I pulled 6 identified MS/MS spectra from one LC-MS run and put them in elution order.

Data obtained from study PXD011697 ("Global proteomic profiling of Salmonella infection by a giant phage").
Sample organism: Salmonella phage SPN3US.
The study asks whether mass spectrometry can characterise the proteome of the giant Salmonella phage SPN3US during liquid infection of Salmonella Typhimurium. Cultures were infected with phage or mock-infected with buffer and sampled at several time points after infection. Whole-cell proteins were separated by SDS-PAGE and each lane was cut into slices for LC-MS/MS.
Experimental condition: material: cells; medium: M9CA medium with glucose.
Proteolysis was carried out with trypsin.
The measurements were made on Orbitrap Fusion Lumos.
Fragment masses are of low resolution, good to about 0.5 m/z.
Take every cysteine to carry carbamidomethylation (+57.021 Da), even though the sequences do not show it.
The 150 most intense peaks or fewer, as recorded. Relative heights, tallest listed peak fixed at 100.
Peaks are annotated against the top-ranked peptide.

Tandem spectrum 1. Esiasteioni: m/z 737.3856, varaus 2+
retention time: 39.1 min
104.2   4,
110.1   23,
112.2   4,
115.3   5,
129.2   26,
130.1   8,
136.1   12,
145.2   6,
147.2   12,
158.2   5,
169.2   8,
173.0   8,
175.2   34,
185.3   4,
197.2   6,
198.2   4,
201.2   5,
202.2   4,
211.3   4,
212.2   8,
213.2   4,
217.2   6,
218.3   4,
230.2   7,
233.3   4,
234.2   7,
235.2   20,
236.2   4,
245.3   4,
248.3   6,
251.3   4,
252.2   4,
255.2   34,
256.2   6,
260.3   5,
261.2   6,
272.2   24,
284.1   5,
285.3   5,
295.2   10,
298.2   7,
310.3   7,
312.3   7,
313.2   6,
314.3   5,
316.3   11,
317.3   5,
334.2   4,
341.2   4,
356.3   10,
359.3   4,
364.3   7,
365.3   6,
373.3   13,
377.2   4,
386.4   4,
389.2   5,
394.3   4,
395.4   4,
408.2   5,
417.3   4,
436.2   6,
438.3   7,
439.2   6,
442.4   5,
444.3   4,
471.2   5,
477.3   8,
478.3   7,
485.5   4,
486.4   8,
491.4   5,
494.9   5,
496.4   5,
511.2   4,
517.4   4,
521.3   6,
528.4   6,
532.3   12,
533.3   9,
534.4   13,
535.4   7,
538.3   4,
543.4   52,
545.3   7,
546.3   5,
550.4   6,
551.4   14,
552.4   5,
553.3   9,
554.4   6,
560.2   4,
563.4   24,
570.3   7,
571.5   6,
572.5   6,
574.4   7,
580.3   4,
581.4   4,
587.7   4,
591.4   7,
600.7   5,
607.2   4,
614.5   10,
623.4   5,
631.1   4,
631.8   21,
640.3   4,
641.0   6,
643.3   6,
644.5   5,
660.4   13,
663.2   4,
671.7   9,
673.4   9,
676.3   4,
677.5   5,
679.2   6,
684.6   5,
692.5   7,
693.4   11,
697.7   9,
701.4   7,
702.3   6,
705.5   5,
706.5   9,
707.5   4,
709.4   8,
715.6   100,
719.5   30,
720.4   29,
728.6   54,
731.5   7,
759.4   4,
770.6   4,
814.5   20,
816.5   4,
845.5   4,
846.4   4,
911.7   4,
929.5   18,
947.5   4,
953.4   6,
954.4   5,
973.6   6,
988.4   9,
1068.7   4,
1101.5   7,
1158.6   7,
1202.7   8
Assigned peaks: 145.2 is a2; 173.0 is b2; 175.2 is y1; 255.2 is y2-NH3; 272.2 is y2; 356.3 is y3-NH3; 373.3 is y3; 389.2 is b4; 486.4 is y4; 517.4 is a5; 528.4 is b5-NH3; 534.4 is y9-H2O++; 543.4 is y9++; 545.3 is b5; 551.4 is b10++; 614.5 is y5; 660.4 is b6; 715.6 is y6; 728.6 is precursor-H2O++; 759.4 is b7; 814.5 is y7; 929.5 is y8; 988.4 is b9; 1101.5 is b10; 1202.7 is b11
Possible peptides:
#1 ATTDRDVTQLTPR (confidence 99%)
Molecular formula: C60H104N20O23
Bond coverage: 10 of 12
Stretches of unproven order: A1-T2, T3-D4

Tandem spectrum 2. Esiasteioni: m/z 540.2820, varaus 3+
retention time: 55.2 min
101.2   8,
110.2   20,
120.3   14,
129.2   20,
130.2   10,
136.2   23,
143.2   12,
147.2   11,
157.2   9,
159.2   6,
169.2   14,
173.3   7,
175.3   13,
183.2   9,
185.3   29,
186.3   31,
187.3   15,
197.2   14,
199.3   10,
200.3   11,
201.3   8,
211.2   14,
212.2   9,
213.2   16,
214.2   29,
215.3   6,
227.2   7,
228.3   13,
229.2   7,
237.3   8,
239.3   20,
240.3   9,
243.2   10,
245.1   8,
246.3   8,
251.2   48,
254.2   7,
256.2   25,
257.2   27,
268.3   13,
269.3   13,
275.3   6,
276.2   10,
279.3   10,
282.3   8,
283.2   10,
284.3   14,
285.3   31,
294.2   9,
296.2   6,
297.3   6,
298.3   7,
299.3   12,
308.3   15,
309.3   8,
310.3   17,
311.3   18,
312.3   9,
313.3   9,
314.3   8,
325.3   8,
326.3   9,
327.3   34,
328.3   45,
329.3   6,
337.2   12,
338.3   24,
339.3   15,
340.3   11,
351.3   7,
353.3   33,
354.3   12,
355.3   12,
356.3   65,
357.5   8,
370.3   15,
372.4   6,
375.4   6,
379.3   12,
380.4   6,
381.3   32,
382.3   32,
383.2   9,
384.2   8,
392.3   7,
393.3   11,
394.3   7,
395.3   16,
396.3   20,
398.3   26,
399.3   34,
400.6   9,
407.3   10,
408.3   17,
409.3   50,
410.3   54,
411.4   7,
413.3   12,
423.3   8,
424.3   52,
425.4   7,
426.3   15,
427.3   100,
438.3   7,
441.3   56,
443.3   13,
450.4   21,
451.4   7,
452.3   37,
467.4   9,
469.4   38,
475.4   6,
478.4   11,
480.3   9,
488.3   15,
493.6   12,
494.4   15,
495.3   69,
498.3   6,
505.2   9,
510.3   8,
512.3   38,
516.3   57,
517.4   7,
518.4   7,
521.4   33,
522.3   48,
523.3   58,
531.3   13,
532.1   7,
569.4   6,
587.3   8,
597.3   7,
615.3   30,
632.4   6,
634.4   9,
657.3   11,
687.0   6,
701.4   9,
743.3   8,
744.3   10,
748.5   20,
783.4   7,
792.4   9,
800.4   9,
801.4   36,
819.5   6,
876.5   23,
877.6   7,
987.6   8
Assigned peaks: 136.2 is Y immonium; 147.2 is y1; 211.2 is a2; 308.3 is b5++; 325.3 is a3; 353.3 is b3; 393.3 is y3; 410.3 is y8++; 450.4 is y4; 451.4 is y4 iso1; 498.3 is b4-H2O; 516.3 is b4; 517.4 is b4 iso1; 521.4 is y5; 597.3 is b5-H2O; 615.3 is b5; 634.4 is y6; 743.3 is b6; 748.5 is y7; 800.4 is b7; 819.5 is y8; 876.5 is y9; 877.6 is y9 iso1
Possible peptides:
#1 HTNYVQGANIAGFVK (confidence 99%)
Molecular formula: C73H111N21O21
Bond coverage: 11 of 14
Stretches of unproven order: H1-N3, F13-V14

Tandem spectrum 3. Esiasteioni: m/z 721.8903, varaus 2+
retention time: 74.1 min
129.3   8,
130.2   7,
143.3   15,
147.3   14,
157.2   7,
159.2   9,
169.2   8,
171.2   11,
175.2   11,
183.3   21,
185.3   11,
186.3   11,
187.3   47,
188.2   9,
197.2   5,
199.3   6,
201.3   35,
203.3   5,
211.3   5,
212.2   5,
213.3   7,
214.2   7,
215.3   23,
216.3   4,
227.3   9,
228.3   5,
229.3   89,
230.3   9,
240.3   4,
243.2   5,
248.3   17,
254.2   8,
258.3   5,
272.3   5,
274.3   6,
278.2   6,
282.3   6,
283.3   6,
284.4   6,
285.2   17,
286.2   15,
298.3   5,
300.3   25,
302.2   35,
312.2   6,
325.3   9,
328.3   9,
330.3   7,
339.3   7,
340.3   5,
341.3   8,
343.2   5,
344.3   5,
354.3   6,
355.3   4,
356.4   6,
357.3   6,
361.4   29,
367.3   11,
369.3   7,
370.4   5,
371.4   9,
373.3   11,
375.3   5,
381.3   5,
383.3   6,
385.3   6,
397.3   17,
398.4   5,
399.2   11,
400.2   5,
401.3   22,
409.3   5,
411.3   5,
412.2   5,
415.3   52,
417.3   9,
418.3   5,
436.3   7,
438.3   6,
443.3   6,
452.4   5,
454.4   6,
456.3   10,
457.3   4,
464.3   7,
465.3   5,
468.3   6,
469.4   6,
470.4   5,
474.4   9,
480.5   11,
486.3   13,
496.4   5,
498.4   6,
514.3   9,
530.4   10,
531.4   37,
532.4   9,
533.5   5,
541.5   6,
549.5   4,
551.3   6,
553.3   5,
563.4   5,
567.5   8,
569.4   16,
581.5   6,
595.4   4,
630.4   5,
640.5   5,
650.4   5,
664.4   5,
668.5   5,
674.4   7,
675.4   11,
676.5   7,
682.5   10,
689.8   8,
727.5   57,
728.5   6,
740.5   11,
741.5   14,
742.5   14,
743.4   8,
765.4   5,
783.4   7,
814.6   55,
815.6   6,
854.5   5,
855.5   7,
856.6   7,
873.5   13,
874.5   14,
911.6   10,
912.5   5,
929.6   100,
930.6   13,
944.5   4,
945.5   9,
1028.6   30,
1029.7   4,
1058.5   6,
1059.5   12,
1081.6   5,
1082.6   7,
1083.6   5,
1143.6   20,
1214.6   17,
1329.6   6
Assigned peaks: 129.3 is y1-H2O; 147.3 is y1; 201.3 is a2; 211.3 is b2-H2O; 229.3 is b2; 248.3 is y2; 272.3 is a3; 282.3 is b3-H2O; 300.3 is b3; 361.4 is y3; 397.3 is b4-H2O; 398.4 is b4-H2O iso1; 415.3 is b4; 456.3 is y4-H2O or y9-H2O++; 474.4 is y4; 486.3 is a5; 496.4 is b5-H2O; 514.3 is b5; 531.4 is y5; 532.4 is y5 iso1; 630.4 is y6; 727.5 is y7; 728.5 is y7 iso1; 814.6 is y8; 815.6 is y8 iso1; 911.6 is y9-H2O; 929.6 is y9; 930.6 is y9 iso1; 1028.6 is y10; 1029.7 is y10 iso1; 1082.6 is b11; 1083.6 is b11 iso1; 1143.6 is y11; 1214.6 is y12
Possible peptides:
#1 LDADVDSPVGLLTK (confidence 99%)
Molecular formula: C63H107N15O23
Bond coverage: 12 of 13
Protein match: Uncharacterized protein (SPN3US_0243, G5DEY6)
Stretches of unproven order: L1-D2

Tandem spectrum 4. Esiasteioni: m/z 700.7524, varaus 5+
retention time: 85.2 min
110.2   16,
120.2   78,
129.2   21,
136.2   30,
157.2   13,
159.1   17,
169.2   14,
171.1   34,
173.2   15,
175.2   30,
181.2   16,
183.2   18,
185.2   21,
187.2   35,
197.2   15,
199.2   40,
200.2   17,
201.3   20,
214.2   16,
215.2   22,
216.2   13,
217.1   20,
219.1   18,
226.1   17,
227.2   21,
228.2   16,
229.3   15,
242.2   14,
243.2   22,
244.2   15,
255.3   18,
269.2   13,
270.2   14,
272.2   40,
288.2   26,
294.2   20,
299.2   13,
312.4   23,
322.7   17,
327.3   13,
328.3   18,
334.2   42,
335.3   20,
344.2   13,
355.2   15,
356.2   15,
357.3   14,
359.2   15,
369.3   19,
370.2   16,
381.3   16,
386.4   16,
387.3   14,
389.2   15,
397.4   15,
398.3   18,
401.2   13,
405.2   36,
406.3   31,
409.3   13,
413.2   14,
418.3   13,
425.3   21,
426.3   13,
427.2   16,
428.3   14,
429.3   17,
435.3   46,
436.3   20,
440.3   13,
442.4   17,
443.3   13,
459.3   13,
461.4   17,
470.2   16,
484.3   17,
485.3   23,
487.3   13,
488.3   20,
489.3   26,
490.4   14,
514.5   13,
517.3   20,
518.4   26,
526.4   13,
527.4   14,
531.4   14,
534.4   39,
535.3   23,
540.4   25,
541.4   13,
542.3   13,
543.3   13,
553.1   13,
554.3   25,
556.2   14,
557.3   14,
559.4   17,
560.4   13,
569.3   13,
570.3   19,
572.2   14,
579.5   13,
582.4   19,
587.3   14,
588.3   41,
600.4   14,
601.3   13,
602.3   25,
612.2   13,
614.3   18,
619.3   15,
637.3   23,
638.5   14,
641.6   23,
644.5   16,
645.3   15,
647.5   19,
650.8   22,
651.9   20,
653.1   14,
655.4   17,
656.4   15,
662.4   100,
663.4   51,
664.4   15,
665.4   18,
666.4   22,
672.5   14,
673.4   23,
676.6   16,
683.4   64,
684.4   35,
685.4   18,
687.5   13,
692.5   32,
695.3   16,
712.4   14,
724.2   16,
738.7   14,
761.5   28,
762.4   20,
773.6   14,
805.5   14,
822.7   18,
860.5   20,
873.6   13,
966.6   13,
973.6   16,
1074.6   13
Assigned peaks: 110.2 is H immonium; 120.2 is F immonium; 136.2 is Y immonium; 157.2 is y1-H2O; 159.1 is a2; 175.2 is y1; 187.2 is b2; 272.2 is y2; 334.2 is b3; 405.2 is b4; 418.3 is y3-NH3; 435.3 is y3; 518.4 is b5; 534.4 is y4; 619.3 is b6; 662.4 is y5; 663.4 is y5 iso1; 761.5 is y6
Possible peptides:
#1 ADFAITVEHSPSNVTDATPTLLDTNQVQVYPR (confidence 90%)
Molecular formula: C153H239N41O53
Bond coverage: 11 of 31
Protein match: Uncharacterized protein (SPN3US_0022, G5DEB5)
Stretches of unproven order: A1-D2, V7-Q26

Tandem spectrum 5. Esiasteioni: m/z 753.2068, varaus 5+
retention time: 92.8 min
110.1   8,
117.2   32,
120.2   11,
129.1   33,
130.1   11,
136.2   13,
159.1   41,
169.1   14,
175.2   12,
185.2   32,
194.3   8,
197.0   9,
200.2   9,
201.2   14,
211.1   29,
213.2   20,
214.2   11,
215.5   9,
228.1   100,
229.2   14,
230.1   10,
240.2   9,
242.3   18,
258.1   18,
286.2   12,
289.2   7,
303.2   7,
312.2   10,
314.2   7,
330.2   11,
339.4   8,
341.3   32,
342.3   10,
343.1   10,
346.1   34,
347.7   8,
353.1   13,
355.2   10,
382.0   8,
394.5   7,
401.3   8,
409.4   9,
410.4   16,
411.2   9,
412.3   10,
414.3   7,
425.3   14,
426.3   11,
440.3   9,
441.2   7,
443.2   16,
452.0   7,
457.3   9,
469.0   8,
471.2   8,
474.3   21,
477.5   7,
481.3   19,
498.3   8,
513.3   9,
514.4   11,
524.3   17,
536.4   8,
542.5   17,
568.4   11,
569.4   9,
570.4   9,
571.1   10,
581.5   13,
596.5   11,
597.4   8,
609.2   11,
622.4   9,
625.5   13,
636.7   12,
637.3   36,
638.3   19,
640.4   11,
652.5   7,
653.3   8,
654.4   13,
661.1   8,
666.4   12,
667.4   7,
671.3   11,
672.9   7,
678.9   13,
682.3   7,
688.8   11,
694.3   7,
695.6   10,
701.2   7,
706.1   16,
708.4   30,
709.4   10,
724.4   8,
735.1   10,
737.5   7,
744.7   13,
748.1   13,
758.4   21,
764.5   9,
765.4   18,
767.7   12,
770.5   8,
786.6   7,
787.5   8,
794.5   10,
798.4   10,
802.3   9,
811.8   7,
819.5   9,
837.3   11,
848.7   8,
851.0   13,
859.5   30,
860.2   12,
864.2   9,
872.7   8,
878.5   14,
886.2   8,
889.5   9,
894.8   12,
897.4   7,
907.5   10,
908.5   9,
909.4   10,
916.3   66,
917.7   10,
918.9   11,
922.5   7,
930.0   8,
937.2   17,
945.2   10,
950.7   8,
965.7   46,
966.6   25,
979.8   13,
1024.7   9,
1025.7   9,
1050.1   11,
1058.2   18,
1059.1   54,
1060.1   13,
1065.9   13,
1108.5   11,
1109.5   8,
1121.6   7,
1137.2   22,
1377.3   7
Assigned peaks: 110.1 is H immonium; 159.1 is W immonium; 175.2 is y1; 200.2 is a2; 211.1 is b2-NH3; 228.1 is b2; 289.2 is y3; 341.3 is b3; 346.1 is y4; 412.3 is a4; 440.3 is b4; 457.3 is y5-NH3; 474.3 is y5; 637.3 is y6; 638.3 is y6 iso1; 653.3 is b6-NH3; 708.4 is y7; 709.4 is y7 iso1; 859.5 is y16++; 916.3 is y17++; 965.7 is y18++
Possible peptides:
#1 VQLVETVIKPALAQGVWVIGDRHDLSTQAYQGGGR (confidence 99%)
Molecular formula: C167H269N49O50
Bond coverage: 12 of 34
Stretches of unproven order: V1-Q2, E5-W17, G20-Q28

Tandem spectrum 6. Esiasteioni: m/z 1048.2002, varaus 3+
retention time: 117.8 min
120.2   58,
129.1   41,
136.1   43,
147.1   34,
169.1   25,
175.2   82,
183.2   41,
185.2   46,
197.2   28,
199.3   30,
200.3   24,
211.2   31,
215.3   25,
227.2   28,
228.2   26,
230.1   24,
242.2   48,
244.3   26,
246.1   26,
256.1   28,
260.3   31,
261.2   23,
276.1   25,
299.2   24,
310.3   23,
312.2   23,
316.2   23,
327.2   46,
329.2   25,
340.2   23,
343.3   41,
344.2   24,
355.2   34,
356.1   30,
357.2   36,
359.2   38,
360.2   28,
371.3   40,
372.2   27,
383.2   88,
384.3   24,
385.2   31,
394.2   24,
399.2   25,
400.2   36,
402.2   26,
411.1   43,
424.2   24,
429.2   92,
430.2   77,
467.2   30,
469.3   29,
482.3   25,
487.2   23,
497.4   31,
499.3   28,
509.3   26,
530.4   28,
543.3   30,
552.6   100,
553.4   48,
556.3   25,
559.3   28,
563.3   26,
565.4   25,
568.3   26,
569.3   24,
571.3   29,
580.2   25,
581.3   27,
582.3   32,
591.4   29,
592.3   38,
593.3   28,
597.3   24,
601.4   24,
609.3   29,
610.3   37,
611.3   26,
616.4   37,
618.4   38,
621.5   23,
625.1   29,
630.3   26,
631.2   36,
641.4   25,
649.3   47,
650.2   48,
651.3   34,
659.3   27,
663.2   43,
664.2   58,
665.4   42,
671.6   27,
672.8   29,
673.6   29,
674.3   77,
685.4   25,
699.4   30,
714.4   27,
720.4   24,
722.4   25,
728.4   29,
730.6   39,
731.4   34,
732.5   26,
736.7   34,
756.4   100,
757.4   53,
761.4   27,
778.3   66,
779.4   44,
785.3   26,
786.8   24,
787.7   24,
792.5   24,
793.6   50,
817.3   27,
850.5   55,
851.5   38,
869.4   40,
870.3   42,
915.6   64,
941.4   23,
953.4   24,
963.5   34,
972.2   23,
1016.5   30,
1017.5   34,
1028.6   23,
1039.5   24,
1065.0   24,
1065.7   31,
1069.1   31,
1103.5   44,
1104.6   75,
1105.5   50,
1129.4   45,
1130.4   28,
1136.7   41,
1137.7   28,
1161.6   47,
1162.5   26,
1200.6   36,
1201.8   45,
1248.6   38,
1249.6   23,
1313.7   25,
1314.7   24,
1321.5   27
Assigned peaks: 136.1 is Y immonium; 175.2 is y1; 244.3 is b4++; 399.2 is y3-H2O; 487.2 is b4; 530.4 is y4; 559.3 is b10++; 565.4 is y9++; 650.2 is b5; 659.3 is y5; 730.6 is b13++; 756.4 is y6; 757.4 is y6 iso1; 778.3 is b6; 786.8 is b14++; 869.4 is y7; 915.6 is b16++; 972.2 is b17++; 1016.5 is y8; 1200.6 is y10; 1313.7 is y11; 1314.7 is y11 iso1
Possible peptides:
#1 DPHHYQPGQGTQLLQEIALM[+15.9949]LPELLER (confidence 99%)
Molecular formula: C139H220N38O43S
Bond coverage: 15 of 26
Stretches of unproven order: D1-H4, P7-G10, T11-L13, Q15-E16, L24-E26